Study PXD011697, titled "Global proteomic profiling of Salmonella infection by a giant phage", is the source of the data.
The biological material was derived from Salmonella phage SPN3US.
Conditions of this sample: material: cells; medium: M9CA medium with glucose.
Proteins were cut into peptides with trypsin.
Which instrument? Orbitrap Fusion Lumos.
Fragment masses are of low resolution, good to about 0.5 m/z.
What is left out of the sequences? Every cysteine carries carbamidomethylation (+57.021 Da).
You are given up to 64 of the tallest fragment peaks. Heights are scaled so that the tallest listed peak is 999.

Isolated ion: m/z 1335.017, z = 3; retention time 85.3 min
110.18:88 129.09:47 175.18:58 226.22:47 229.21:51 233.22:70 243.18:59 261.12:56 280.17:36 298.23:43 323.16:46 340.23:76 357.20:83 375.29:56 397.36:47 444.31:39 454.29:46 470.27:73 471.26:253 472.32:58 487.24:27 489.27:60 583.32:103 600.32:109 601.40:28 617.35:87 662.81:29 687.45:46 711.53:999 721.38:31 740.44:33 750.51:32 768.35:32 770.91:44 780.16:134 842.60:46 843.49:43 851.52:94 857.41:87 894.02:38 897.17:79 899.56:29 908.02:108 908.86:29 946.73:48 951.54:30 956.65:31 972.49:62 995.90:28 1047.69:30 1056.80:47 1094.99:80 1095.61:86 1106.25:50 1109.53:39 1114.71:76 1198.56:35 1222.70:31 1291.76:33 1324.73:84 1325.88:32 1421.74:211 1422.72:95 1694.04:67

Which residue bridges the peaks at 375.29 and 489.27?
A residue mass of 114.04, that of asparagine (N), matches the observed gap of 113.98.

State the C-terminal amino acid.
It is arginine (R).

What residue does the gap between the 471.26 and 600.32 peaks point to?
The spacing of 129.06 matches glutamate (E), whose residue mass is 129.04.

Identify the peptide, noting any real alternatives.
1. LFNNKPEEHLDYSNIPTVVFSHPPIGTVGLSEPQAR	very strong, 99%

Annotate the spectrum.
175.18 (y1), 471.26 (y4), 600.32 (y5), 687.45 (y6), 857.41 (y8), 1114.71 (y11), 1324.73 (y13), 662.81 (y13(2+)), 1421.74 (y14), 711.53 (y14(2+)), 780.16 (y15(2+)), 897.17 (y17(2+)), 946.73 (y18(2+)), 261.12 (b2), 375.29 (b3), 489.27 (b4), 617.35 (b5), 843.49 (b7), 972.49 (b8), 1109.53 (b9), 1222.70 (b10), 851.52 (b14(2+)), 908.02 (b15(2+)), 1056.80 (b18(2+)), 1291.76 (b22(2+)), 229.21 (y2-NH3), 454.29 (y4-NH3), 583.32 (y5-NH3), 243.18 (b2-H2O), 1047.69 (b18-H2O(2+)), 233.22 (a2), 357.20 (b3-H2O or y3-NH3), 110.18 (immonium H), 601.40 (y5 13C), 1325.88 (y13 13C), 1422.72 (y14 13C)

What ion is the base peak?
At m/z 711.53: y14(2+), corresponding to the last 14 residues (PPIGTVGLSEPQAR), charge 2+.

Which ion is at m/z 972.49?
Assignment for m/z 972.49: b8, i.e. the first 8 residues (LFNNKPEE), charge 1+.

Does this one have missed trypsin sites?
No missed sites.

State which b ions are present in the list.
b2, b3, b4, b5, b7, b8, b9, b10, b14, b15, b18 and b22.